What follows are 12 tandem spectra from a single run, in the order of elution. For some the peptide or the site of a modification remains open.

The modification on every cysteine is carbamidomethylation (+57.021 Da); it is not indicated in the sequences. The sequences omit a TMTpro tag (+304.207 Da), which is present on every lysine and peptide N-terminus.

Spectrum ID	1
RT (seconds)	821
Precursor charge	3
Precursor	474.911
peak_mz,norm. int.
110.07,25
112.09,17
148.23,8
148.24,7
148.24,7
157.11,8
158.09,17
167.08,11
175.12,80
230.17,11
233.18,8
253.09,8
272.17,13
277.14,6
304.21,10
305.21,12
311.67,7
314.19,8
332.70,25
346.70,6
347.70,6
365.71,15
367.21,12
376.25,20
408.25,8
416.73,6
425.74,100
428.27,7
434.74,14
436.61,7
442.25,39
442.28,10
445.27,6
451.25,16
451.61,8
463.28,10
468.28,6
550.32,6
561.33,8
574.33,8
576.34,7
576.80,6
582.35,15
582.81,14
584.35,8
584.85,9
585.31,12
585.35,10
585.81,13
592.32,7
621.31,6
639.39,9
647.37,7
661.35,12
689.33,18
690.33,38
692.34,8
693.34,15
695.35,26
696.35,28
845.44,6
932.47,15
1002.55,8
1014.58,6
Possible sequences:
  ASES(ph)PVHRR [0.99]
Formula: C50[13C]7H97N18[15N]2O20P
Calculated monoisotopic mass: 1421.7101 Da
Explained intensity: 37%
Bond coverage: 6 of 8
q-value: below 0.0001
Taxon: Homo sapiens
Peaks accounted for: H immonium = 110.07 | R-NH3 immonium = 112.09 | y1-H2O = 157.11 | y1-NH3 = 158.09 | y1 = 175.12 | whole tag = 305.21 | y2-NH3 = 314.19 | y5++ = 332.70 | y6-H3PO4++ = 367.21 | b1 = 376.25 | precursor-H3PO4+++ = 442.25 | b2-H2O = 445.27 | y3-NH3 = 451.25 | b2 = 463.28 | y3 = 468.28 | y4-NH3 = 550.32 | b3 = 592.32 | y5-NH3 = 647.37 | b4-H3PO4 = 661.35

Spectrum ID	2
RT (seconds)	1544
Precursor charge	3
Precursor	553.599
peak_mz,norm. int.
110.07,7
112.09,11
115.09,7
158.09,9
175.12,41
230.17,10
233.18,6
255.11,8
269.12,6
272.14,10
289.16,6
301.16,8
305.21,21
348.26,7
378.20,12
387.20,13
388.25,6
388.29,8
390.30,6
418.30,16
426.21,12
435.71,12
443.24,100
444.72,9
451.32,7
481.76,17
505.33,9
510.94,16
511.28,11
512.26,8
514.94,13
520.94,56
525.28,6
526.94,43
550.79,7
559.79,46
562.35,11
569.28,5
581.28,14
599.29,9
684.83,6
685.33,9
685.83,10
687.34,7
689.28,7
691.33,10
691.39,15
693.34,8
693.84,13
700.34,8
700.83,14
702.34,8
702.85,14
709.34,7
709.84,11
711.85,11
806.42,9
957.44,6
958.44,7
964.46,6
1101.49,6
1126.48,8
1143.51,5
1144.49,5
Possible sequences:
  ISGEDRSS(ph)PGNR [0.99]
Formula: C57[13C]7H109N20[15N]2O27P
Calculated monoisotopic mass: 1657.7746 Da
Explained intensity: 54%
Bond coverage: 10 of 11
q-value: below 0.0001
Taxon: Homo sapiens
Peaks accounted for: R-NH3 immonium = 112.09 | y1-NH3 = 158.09 | y1 = 175.12 | int PGN = 269.12 | y2-NH3 = 272.14 | y2 = 289.16 | whole tag = 305.21 | y7-H3PO4++ = 378.20 | a1 = 390.30 | b1 = 418.30 | y4-NH3 = 426.21 | y8-H3PO4++ = 435.71 | y4 = 443.24 | b6++ = 481.76 | b2 = 505.33 | y5-H3PO4 = 512.26 | precursor-H3PO4+++ = 520.94 | b7++ = 525.28 | b8-H3PO4++ = 559.79 | b3 = 562.35 | y6-H3PO4 = 599.29 | b4 = 691.39 | b5 = 806.42 | y11-H3PO4 = 1143.51

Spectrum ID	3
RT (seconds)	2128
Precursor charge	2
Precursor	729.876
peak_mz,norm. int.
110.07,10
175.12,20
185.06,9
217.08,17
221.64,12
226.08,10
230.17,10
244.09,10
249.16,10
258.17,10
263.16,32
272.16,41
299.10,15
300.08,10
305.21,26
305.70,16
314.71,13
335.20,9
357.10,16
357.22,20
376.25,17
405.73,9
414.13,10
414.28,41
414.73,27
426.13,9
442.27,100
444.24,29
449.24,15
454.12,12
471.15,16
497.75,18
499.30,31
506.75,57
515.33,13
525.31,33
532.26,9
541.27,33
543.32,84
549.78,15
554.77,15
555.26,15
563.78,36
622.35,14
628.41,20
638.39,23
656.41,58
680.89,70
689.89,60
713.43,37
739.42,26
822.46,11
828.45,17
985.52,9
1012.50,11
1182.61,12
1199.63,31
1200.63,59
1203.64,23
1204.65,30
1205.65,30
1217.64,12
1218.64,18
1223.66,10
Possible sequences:
  AYT(ph)HQVVTR [0.90]
Formula: C55[13C]7H101N16[15N]2O20P
Calculated monoisotopic mass: 1457.7353 Da
Explained intensity: 15%
Bond coverage: 3 of 8
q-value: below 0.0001
Taxon: Homo sapiens
Peaks accounted for: H immonium = 110.07 | y1 = 175.12 | whole tag = 305.21 | b1 = 376.25 | b5-H3PO4++ = 444.24 | b3-H3PO4 = 622.35 | precursor-H3PO4++ = 680.89 | y6 = 739.42 | y7-H3PO4 = 822.46 | y8-H3PO4 = 985.52

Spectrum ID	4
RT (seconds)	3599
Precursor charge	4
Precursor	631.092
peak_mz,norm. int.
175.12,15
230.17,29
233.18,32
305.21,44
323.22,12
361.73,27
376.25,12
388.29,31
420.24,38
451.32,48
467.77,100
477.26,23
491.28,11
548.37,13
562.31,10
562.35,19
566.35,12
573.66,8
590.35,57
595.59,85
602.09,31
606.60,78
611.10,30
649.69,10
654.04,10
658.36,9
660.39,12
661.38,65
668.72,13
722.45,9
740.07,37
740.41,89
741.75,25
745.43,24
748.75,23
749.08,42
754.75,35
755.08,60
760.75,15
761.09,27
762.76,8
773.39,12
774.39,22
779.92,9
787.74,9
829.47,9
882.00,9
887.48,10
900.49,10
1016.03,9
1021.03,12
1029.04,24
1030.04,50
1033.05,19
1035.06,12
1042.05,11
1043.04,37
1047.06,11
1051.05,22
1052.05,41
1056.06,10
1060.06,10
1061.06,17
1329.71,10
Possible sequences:
  DGLAPEKTS(ph)PDRDK [0.80]
  DGLAPEKT(ph)SPDRDK [0.15]
Taxon: Homo sapiens
Peaks accounted for (first sequence): whole tag = 305.21 | y3++ = 361.73 | b1 = 420.24 | y1 = 451.32 | y5++ = 467.77 | b2 = 477.26 | a3 = 562.35 | y2 = 566.35 | b3 = 590.35 | precursor-H3PO4++++ = 606.60 | b7++ = 660.39 | b4 = 661.38 | y3 = 722.45 | b9-H3PO4++ = 745.43 | y10-H3PO4++ = 882.00 | b6 = 887.48 | y13-NH3++ = 1043.04

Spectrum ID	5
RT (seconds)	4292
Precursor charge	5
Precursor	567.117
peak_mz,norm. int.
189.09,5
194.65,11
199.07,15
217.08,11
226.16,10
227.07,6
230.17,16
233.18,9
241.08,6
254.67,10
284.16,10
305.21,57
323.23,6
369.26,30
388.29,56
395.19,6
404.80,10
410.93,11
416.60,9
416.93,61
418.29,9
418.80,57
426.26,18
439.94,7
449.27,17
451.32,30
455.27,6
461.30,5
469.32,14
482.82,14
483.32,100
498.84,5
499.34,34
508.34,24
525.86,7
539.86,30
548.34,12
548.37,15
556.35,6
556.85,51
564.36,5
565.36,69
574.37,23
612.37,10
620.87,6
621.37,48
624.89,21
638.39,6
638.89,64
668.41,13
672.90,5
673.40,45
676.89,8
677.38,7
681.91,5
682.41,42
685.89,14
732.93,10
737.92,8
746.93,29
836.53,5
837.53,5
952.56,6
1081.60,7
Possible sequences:
  KVELS(ph)ESEEDKGGK [0.98]
Formula: C95[13C]28H208N21[15N]8O42P
Calculated monoisotopic mass: 2830.5471 Da
Explained intensity: 62%
Bond coverage: 11 of 13
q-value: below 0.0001
Taxon: Homo sapiens
Peaks accounted for: int ES-CO = 189.09 | int ES-H2O = 199.07 | int ES = 217.08 | y1++ = 226.16 | y2++ = 254.67 | whole tag = 305.21 | b1++ = 369.26 | b2++ = 418.80 | y1 = 451.32 | b3++ = 483.32 | y4++ = 499.34 | y2 = 508.34 | b4++ = 539.86 | y3-NH3 = 548.34 | y5++ = 556.85 | y3 = 565.36 | b5-H3PO4++ = 574.37 | y6-H2O++ = 612.37 | y6++ = 621.37 | b6-H3PO4++ = 638.89 | y7-H2O++ = 676.89 | y7-NH3++ = 677.38 | b7-H3PO4++ = 682.41 | y7++ = 685.89 | b8-H3PO4++ = 746.93

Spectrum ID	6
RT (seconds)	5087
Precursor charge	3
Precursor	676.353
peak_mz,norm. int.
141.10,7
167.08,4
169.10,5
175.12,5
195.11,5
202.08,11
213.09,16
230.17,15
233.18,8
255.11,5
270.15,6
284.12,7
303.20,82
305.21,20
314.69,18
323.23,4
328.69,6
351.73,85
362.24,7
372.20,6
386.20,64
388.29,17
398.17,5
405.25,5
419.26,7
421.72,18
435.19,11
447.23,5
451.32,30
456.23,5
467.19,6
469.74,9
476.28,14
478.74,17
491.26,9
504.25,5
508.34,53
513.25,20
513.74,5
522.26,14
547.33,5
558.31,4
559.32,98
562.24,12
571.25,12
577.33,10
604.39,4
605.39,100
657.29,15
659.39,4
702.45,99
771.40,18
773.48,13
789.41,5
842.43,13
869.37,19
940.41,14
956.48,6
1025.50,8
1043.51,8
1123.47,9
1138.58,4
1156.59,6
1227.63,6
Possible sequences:
  GGGT(ph)PDANSLAPPGK [0.99]
Formula: C72[13C]14H142N19[15N]4O30P
Calculated monoisotopic mass: 2026.0382 Da
Explained intensity: 74%
Bond coverage: 11 of 14
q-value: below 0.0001
Taxon: Homo sapiens
Peaks accounted for: int AP-CO = 141.10 | int AP = 169.10 | int PP = 195.11 | int NS = 202.08 | int PD = 213.09 | int PDA = 284.12 | y3++ = 303.20 | whole tag = 305.21 | y4++ = 351.73 | b1 = 362.24 | int ANSL = 386.20 | int PDAN = 398.17 | b2 = 419.26 | y1 = 451.32 | b3 = 476.28 | y2 = 508.34 | b4-H3PO4 = 559.32 | y3 = 605.39 | b4 = 657.29 | y4 = 702.45 | b6-H3PO4 = 771.40 | y5 = 773.48 | b7-H3PO4 = 842.43 | b6 = 869.37 | b7 = 940.41 | b8-H3PO4 = 956.48 | b9-H3PO4 = 1043.51 | b9-H2O = 1123.47 | b10-H3PO4 = 1156.59 | b11-H3PO4 = 1227.63

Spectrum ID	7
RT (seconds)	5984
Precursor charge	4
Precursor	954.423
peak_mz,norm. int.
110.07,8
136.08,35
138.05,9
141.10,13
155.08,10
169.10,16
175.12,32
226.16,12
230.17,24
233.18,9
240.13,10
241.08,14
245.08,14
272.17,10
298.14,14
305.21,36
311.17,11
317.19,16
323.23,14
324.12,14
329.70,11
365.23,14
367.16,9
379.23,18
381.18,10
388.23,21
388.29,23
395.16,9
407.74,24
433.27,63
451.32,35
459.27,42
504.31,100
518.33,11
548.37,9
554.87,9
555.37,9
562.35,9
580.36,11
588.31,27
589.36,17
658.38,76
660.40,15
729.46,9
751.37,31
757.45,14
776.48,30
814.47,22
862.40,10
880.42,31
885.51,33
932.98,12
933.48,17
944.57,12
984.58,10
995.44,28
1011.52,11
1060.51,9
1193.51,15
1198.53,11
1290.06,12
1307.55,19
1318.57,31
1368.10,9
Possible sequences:
  QAPGVGAVGGGS(ph)PEREEVGAGYNS(ph)EDEYEAAAAR [0.95]
Formula: C147[13C]7H239N43[15N]2O64P2
Calculated monoisotopic mass: 3813.6481 Da
Explained intensity: 60%
Bond coverage: 15 of 33
Taxon: Homo sapiens
Peaks accounted for: Y immonium = 136.08 | int AP-CO = 141.10 | int PG = 155.08 | int AP = 169.10 | y1 = 175.12 | int ED = 245.08 | whole tag = 305.21 | int PGVG = 311.17 | y3 = 317.19 | y4 = 388.23 | b1 = 433.27 | y5 = 459.27 | b2 = 504.31 | y6 = 588.31 | b4 = 658.38 | a5 = 729.46 | y7 = 751.37 | b5 = 757.45 | b6 = 814.47 | y8-H2O = 862.40 | y8 = 880.42 | b7 = 885.51 | b17-H3PO4++ = 932.98 | b17-H3PO4++ isotope = 933.48 | b8 = 984.58 | y9 = 995.44 | y11-H3PO4 = 1193.51 | y12-H3PO4 = 1307.55

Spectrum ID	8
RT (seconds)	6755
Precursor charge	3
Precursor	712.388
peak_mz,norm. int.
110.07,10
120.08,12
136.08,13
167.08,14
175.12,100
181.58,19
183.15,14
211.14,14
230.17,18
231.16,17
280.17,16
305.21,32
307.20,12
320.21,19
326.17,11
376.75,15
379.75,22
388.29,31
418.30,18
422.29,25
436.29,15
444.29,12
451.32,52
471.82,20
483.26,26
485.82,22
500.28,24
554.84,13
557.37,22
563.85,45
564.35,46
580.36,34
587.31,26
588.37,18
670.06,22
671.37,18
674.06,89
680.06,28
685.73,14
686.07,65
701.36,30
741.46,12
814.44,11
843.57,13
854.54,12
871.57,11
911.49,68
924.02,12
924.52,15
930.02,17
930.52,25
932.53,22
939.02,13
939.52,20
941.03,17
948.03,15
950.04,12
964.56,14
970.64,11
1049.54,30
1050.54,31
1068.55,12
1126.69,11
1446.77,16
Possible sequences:
  RIPSIVSS(ph)PLNSPLDR [0.85]
  RIPSIVS(ph)SPLNSPLDR [0.10]
Formula: C84[13C]7H157N24[15N]2O30P
Calculated monoisotopic mass: 2134.1472 Da
Explained intensity: 39%
Bond coverage: 10 of 15
Taxon: Homo sapiens
Peaks accounted for (first sequence): y1 = 175.12 | b1++ = 231.16 | whole tag = 305.21 | int PLD = 326.17 | b4++ = 379.75 | b5++ = 436.29 | y4-NH3 = 483.26 | b6++ = 485.82 | y4 = 500.28 | b2-NH3 = 557.37 | b8-H3PO4++ = 563.85 | b8-H3PO4++ isotope = 564.35 | y5 = 587.31 | y6 = 701.36 | b4-NH3 = 741.46 | y7 = 814.44 | a5 = 843.57 | b5-NH3 = 854.54 | b5 = 871.57 | y8 = 911.49 | b6 = 970.64 | b8-H3PO4 = 1126.69

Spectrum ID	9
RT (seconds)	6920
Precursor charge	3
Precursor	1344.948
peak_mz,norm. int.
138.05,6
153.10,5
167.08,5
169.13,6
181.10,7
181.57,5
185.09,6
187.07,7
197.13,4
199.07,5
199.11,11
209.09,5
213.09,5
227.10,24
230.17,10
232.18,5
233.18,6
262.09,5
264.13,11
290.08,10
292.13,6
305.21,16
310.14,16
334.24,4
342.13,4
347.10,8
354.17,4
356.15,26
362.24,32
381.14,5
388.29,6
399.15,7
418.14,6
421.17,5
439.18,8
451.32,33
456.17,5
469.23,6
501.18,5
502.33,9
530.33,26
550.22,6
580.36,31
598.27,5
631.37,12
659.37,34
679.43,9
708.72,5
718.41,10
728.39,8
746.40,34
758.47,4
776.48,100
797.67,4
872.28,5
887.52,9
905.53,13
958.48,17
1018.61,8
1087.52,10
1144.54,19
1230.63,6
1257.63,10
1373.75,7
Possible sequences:
  GPAESPDEGITTTEGEGECEQT(ph)PEELEPVEK [0.55]
  GPAESPDEGITT(ph)TEGEGECEQTPEELEPVEK [0.15]
  GPAESPDEGITTT(ph)EGEGECEQTPEELEPVEK [0.15]
  GPAESPDEGIT(ph)TTEGEGECEQTPEELEPVEK [0.10]
Taxon: Homo sapiens
Peaks accounted for (first sequence): int SP-H2O = 167.08 | int PV-CO = 169.13 | int SP = 185.09 | int EG = 187.07 | int PV = 197.13 | int PE-CO = 199.11 | int PE-H2O = 209.09 | int PD = 213.09 | int PE = 227.10 | int EC-CO = 262.09 | int EC = 290.08 | whole tag = 305.21 | a1 = 334.24 | int PDE = 342.13 | int GEC = 347.10 | int PEE = 356.15 | b1 = 362.24 | int PDEG = 399.15 | int CEQ = 418.14 | y1 = 451.32 | int PEEL = 469.23 | a3 = 502.33 | b3 = 530.33 | y2 = 580.36 | int PEELE = 598.27 | a4 = 631.37 | b4 = 659.37 | y3 = 679.43 | a5 = 718.41 | b5-H2O = 728.39 | b5 = 746.40 | y4-H2O = 758.47 | y4 = 776.48 | y5-H2O = 887.52 | y5 = 905.53 | b7 = 958.48 | y6 = 1018.61 | b8 = 1087.52 | b9 = 1144.54 | b10 = 1257.63 | y9 = 1373.75

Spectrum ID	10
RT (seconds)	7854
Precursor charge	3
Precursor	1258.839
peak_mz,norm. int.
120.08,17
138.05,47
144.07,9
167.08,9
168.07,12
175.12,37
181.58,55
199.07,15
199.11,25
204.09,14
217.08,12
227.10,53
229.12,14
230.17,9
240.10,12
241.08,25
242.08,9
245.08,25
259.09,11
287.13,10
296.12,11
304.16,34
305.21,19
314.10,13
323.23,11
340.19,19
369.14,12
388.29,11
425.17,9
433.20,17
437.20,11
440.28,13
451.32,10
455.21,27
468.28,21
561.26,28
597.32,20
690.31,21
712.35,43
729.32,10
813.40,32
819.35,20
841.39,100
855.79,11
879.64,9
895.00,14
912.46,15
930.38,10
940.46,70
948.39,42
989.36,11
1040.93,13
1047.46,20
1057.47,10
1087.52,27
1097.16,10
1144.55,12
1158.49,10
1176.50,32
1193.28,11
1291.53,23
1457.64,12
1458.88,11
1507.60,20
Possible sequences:
  YEDEVFGDS(ph)EPELDEESEDEVEEEQEER [0.99]
Formula: C147[13C]7H226N33[15N]2O73P
Calculated monoisotopic mass: 3773.4961 Da
Explained intensity: 72%
Bond coverage: 18 of 27
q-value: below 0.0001
Taxon: Homo sapiens
Peaks accounted for: F immonium = 120.08 | y1 = 175.12 | int ES-H2O = 199.07 | int EP-CO = 199.11 | int ES = 217.08 | int EP = 227.10 | int EV = 229.12 | int EE-H2O = 241.08 | int ED = 245.08 | int EE = 259.09 | y2-NH3 = 287.13 | y2 = 304.16 | whole tag = 305.21 | int PEL = 340.19 | y3 = 433.20 | a1 = 440.28 | int PELD = 455.21 | b1 = 468.28 | y4 = 561.26 | b2 = 597.32 | y5 = 690.31 | b3 = 712.35 | a4 = 813.40 | y6 = 819.35 | b4 = 841.39 | a5 = 912.46 | y7-H2O = 930.38 | b5 = 940.46 | y7 = 948.39 | y8 = 1047.46 | b6 = 1087.52 | b7 = 1144.55 | y9-H2O = 1158.49 | y9 = 1176.50 | y10 = 1291.53 | b10-H3PO4 = 1457.64 | y12 = 1507.60

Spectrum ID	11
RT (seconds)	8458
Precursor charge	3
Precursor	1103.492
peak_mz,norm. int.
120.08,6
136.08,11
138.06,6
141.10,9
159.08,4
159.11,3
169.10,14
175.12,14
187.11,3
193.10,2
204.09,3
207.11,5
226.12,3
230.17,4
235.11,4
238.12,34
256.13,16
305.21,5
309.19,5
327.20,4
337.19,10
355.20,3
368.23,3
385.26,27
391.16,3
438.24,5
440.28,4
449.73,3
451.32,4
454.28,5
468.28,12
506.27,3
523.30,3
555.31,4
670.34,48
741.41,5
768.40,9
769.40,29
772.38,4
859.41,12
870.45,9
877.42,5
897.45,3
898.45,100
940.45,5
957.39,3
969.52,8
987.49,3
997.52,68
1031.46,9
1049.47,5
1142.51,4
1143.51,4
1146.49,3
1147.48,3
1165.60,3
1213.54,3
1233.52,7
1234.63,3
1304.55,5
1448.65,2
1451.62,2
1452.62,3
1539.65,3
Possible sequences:
  YSDVEVPASVTGYSFASDGDSGTCS(ph)PLR [0.98]
Formula: C132[13C]7H212N33[15N]2O54PS
Calculated monoisotopic mass: 3307.4553 Da
Explained intensity: 83%
Bond coverage: 10 of 27
Taxon: Homo sapiens
Peaks accounted for: F immonium = 120.08 | Y immonium = 136.08 | int PA-CO = 141.10 | int AS = 159.08 | int SV-CO = 159.11 | int PA = 169.10 | y1 = 175.12 | int SV = 187.11 | int SF-CO = 207.11 | int SF = 235.11 | int PAS-H2O = 238.12 | int PAS = 256.13 | whole tag = 305.21 | int VPAS = 355.20 | y3-NH3 = 368.23 | y3 = 385.26 | a1 = 440.28 | y4-H3PO4 = 454.28 | b1 = 468.28 | b2 = 555.31 | b3 = 670.34 | a4 = 741.41 | b4 = 769.40 | y7-H3PO4 = 772.38 | y8-H3PO4 = 859.41 | a5 = 870.45 | b5 = 898.45 | y8 = 957.39 | a6 = 969.52 | b6 = 997.52 | y10-H3PO4 = 1031.46 | y11-H3PO4 = 1146.49 | y22-H2O++ = 1147.48 | b8 = 1165.60 | y12-H3PO4 = 1233.52 | b9-H2O = 1234.63 | y13-H3PO4 = 1304.55 | y14-H3PO4 = 1451.62 | y14-H3PO4 isotope = 1452.62

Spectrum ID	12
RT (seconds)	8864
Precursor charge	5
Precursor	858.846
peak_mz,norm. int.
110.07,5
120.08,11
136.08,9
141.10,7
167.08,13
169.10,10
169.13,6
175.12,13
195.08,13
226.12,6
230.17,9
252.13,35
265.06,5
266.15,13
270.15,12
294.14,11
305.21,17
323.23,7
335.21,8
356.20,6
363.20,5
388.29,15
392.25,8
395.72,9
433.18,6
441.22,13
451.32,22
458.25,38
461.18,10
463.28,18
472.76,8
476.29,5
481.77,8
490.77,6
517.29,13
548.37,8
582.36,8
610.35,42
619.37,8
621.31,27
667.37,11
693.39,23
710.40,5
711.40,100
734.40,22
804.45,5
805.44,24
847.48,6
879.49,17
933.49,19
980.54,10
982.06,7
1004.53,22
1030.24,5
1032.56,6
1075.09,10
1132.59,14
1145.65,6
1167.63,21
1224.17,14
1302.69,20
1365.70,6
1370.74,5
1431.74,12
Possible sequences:
  SAFTPATATGSS(ph)PSPVLGQGEKVEGLQAQALYPWR [0.45]
  SAFTPATATGSSPS(ph)PVLGQGEKVEGLQAQALYPWR [0.25]
  SAFTPATATGS(ph)SPSPVLGQGEKVEGLQAQALYPWR [0.15]
  SAFTPATAT(ph)GSSPSPVLGQGEKVEGLQAQALYPWR [0.10]
Taxon: Homo sapiens
Peaks accounted for (first sequence): F immonium = 120.08 | Y immonium = 136.08 | int PA-CO = 141.10 | int PA = 169.10 | y1 = 175.12 | int TPA-H2O = 252.13 | int S(ph)P = 265.06 | int TPA = 270.15 | whole tag = 305.21 | b1 = 392.25 | y3-NH3 = 441.22 | y3 = 458.25 | b2 = 463.28 | a3 = 582.36 | b3 = 610.35 | int GEK = 619.37 | y4 = 621.31 | b4-H2O = 693.39 | b4 = 711.40 | y5 = 734.40 | y6 = 805.44 | b6 = 879.49 | y7 = 933.49 | b7 = 980.54 | y14++ = 982.06 | y8 = 1004.53 | y16++ = 1075.09 | y9 = 1132.59 | y18++ = 1167.63 | y19++ = 1224.17 | y11 = 1302.69 | b12-H3PO4 = 1365.70 | y12 = 1431.74

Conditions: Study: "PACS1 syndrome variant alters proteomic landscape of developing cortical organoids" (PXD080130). In terms of species, the sample is from Homo sapiens. Organoids were sonicated and digested with trypsin on S-Traps, then labelled in five TMTpro 16-plexes with a pooled reference channel. Peptides were split for high-pH reverse-phase fractionation (8 fractions) and Fe-NTA phosphopeptide enrichment (5 fractions), then analysed on an Orbitrap Fusion Lumos. Recorded for this sample: material: cortical organoids. Digestion was done with trypsin. Instrument: Orbitrap Fusion Lumos, HCD.